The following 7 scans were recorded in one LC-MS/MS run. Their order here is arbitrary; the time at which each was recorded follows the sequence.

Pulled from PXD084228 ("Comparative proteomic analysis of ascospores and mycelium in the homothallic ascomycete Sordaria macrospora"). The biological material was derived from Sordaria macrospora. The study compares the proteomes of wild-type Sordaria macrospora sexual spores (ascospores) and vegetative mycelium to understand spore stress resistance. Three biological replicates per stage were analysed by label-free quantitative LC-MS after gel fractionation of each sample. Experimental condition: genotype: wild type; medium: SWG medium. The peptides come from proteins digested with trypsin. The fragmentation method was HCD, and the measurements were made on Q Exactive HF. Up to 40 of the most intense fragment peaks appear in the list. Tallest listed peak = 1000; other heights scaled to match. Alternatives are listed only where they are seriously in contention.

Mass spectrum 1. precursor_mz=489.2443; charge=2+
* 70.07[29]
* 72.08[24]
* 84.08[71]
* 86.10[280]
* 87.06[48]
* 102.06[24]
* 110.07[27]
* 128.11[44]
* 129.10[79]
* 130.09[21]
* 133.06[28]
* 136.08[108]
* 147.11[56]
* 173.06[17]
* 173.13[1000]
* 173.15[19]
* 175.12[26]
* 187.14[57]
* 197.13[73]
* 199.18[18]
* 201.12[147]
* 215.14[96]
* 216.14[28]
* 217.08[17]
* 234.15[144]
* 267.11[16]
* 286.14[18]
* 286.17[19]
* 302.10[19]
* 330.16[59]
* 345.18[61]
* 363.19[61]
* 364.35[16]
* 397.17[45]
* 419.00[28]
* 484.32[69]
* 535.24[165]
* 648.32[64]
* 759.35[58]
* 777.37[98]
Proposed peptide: SIELGDESK - 99%
Peaks accounted for: 84.08 imm. K-NH3, 86.10 imm. L/I, 102.06 imm. E, 129.10 y1-H2O, 130.09 y1-NH3, 147.11 y1, 173.06 internal GD, 173.13 a2, 201.12 b2, 216.14 y2-H2O, 217.08 internal ES, 234.15 y2, 286.14 internal LGD, 302.10 internal GDE, 330.16 b3, 345.18 y3-H2O, 363.19 y3, 535.24 y5, 648.32 y6, 759.35 y7-H2O, 777.37 y7
RT (min): 18.1

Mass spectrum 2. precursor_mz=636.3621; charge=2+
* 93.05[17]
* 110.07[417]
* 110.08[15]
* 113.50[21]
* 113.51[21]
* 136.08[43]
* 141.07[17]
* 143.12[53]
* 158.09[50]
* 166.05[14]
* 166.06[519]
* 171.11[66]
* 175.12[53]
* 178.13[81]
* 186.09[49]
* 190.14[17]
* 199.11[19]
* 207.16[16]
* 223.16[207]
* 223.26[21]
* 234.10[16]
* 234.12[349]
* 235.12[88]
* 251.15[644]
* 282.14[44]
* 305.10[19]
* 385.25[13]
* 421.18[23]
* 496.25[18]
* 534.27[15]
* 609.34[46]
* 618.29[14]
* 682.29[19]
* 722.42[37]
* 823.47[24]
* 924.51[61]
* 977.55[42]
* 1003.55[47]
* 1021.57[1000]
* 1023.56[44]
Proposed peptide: IHPTTIITGYR - 99%
Peaks accounted for: 110.07 imm. H, 136.08 imm. Y, 158.09 y1-NH3, 171.11 internal PT-CO, 175.12 y1, 199.11 internal PT, 223.16 a2, 235.12 internal HP, 251.15 b2, 385.25 internal IITG, 496.25 y4, 609.34 y5, 722.42 y6, 823.47 y7, 924.51 y8, 1003.55 y9-H2O, 1021.57 y9
RT (min): 24.4

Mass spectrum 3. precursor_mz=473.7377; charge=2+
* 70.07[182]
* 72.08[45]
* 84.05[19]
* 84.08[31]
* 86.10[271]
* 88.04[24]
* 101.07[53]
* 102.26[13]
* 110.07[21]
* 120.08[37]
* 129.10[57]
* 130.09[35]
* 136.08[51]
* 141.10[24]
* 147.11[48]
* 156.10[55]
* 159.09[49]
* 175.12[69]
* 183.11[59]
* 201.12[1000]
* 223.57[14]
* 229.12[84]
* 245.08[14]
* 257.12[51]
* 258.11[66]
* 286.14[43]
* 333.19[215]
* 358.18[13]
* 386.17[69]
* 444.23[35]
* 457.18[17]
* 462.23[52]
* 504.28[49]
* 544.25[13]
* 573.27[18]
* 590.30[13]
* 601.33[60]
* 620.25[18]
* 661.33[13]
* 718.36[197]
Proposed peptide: DLGAQEWK - 99%
Peaks accounted for: 84.05 imm. E-H2O, 84.08 imm. K-NH3, 86.10 imm. L/I, 88.04 a1, 101.07 imm. Q, 129.10 y1-H2O, 130.09 y1-NH3, 147.11 y1, 159.09 imm. W, 201.12 a2, 229.12 b2, 257.12 internal GAQ, 258.11 internal QE, 286.14 b3, 333.19 y2, 386.17 internal GAQE, 444.23 y3-H2O, 462.23 y3, 573.27 y4-NH3, 590.30 y4, 661.33 y5, 718.36 y6
RT (min): 24.5

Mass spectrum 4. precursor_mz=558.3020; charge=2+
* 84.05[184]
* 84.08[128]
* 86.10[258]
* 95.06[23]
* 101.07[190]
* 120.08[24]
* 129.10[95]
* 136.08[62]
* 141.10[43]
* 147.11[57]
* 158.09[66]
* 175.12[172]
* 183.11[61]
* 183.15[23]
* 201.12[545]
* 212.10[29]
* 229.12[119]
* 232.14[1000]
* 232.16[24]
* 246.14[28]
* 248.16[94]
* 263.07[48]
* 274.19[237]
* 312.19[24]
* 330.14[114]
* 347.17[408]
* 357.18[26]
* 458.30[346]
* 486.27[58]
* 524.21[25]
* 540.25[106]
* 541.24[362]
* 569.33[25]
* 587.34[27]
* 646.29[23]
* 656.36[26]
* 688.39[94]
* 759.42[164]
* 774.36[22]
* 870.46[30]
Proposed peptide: DLQATEPLTK - 99%
Peaks accounted for: 84.05 imm. E-H2O, 84.08 imm. K-NH3, 86.10 imm. L/I, 101.07 imm. Q, 129.10 y1-H2O, 147.11 y1, 201.12 a2, 229.12 b2, 248.16 y2, 312.19 internal PLT, 357.18 b3, 458.30 y4, 569.33 y5-H2O, 587.34 y5, 688.39 y6, 759.42 y7, 870.46 y8-NH3
RT (min): 24.3

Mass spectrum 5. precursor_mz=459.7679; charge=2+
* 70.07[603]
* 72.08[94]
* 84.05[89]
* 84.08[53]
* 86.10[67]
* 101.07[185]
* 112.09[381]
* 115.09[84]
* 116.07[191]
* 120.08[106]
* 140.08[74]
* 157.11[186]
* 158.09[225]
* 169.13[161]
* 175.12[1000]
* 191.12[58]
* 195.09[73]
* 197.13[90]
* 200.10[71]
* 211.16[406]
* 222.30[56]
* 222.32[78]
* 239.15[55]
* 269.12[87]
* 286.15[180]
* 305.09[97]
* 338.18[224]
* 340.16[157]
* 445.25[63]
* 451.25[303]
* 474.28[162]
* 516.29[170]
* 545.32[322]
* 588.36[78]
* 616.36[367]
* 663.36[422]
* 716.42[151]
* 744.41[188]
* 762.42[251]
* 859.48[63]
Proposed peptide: RVFAAAQR - 99%
Peaks accounted for: 72.08 imm. V, 84.05 imm. Q-NH3, 101.07 imm. Q, 112.09 imm. R-NH3, 120.08 imm. F, 157.11 y1-H2O, 158.09 y1-NH3, 175.12 y1, 200.10 internal AQ, 239.15 b2-NH3, 286.15 y2-NH3, 445.25 y4, 451.25 parent-NH3++, 474.28 b4, 516.29 y5, 545.32 b5, 588.36 a6, 616.36 b6, 663.36 y6, 716.42 a7, 744.41 b7, 762.42 y7
RT (min): 14.7

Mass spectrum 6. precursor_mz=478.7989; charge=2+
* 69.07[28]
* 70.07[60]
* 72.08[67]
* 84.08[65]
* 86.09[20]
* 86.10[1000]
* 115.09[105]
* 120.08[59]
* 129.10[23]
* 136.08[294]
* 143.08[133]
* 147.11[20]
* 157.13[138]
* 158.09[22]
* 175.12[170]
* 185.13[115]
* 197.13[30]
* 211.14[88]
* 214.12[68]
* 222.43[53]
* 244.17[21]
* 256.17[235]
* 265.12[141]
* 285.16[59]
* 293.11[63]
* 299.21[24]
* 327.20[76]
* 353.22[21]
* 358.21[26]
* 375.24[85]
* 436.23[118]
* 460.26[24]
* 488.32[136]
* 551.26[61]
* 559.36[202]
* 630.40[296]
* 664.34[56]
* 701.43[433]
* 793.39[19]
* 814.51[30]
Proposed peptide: AAIAAAISLR - 99%
Peaks accounted for: 86.10 imm. L/I, 115.09 a2, 143.08 b2, 157.13 internal AI-CO, 158.09 y1-NH3, 175.12 y1, 185.13 internal AI, 214.12 internal AAA, 256.17 b3, 299.21 a4, 327.20 b4, 358.21 y3-NH3, 375.24 y3, 488.32 y4, 559.36 y5, 630.40 y6, 701.43 y7, 814.51 y8
RT (min): 34.0

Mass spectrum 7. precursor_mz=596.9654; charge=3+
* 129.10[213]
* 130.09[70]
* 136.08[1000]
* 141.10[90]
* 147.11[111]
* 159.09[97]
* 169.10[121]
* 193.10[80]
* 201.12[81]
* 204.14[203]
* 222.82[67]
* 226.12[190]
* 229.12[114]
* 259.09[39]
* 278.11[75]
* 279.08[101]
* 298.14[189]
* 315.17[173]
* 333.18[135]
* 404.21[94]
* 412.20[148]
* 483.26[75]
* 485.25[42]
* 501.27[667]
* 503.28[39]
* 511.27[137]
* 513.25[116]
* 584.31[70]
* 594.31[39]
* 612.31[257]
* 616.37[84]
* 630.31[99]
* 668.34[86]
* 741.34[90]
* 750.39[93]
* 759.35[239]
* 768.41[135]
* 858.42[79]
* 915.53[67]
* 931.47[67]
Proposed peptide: TPQWVVGYVEEPAEGK - 99%
Peaks accounted for: 129.10 y1-H2O, 130.09 y1-NH3, 136.08 imm. Y, 141.10 internal PA-CO, 147.11 y1, 159.09 imm. W, 169.10 internal PA, 201.12 internal VE-CO, 204.14 y2, 226.12 internal PQ, 229.12 internal VE, 259.09 internal EE, 298.14 internal EPA, 315.17 y3-H2O, 333.18 y3, 404.21 y4, 412.20 internal PQW, 483.26 y5-H2O, 485.25 a4, 501.27 y5, 511.27 internal PQWV, 513.25 b4, 594.31 b5-H2O, 612.31 b5, 630.31 y6, 741.34 y7-H2O, 750.39 b7-H2O, 759.35 y7, 768.41 b7, 858.42 y8, 931.47 b8
RT (min): 50.4